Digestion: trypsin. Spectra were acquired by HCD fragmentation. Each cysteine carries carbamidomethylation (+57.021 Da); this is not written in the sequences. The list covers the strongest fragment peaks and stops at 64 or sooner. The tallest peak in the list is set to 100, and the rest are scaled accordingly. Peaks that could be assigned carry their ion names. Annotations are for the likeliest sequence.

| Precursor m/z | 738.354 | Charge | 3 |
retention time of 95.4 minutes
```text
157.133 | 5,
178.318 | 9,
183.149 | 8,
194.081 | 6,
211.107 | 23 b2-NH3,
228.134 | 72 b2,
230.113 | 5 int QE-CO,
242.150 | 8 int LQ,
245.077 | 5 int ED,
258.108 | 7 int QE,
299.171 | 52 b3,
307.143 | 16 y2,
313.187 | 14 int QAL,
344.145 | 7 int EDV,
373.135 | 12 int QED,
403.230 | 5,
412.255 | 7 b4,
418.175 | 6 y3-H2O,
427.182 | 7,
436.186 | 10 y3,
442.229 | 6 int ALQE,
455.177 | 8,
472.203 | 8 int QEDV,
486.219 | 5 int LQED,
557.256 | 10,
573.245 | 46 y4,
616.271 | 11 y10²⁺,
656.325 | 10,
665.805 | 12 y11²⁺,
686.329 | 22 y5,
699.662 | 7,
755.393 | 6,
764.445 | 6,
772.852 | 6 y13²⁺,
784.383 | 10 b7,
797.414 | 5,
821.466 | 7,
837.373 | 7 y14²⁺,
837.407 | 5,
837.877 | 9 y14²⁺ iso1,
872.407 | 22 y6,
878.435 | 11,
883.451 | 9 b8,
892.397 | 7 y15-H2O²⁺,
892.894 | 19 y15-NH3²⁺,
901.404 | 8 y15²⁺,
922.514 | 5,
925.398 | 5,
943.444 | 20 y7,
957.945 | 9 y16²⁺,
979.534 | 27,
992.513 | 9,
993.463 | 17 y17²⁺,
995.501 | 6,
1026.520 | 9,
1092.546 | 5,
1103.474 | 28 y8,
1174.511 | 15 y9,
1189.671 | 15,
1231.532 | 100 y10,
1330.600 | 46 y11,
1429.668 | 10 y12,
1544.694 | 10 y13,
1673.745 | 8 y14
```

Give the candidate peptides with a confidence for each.
VQALQEDVVGACAWIHECK, very high, 99%

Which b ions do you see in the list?
b2, b3, b4, b7 and b8.

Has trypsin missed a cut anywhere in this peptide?
There are none.

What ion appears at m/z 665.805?
The ion y11²⁺ gives the peak at m/z 665.805; it corresponds to the last 11 residues (VGACAWIHECK), charge 2+.

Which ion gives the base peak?
The identity of the m/z 1231.532 peak is y10: the last 10 residues (GACAWIHECK), charge 1+.